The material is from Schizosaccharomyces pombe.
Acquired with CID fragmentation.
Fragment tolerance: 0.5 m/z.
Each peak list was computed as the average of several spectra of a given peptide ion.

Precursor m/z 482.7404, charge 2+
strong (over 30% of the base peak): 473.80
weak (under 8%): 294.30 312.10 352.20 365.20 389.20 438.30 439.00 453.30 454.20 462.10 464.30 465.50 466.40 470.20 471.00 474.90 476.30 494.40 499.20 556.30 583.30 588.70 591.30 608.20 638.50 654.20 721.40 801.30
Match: QDINEAFK [99%]
PTMs: none
Theoretical neutral mass: 963.4662 Da
Bonds covered: 4 of 7
Protein: Cell division control protein 31 (cdc31, O74435)
Organism: Schizosaccharomyces pombe
Residues whose order the peaks leave open: Q1-I3, F7-K8
Peaks accounted for: 294.30: y2; 365.20: y3; 473.80: prec-H2O++; 494.40: y4; 583.30: b5-NH3; 608.20: y5; 654.20: b6-NH3; 801.30: b7-NH3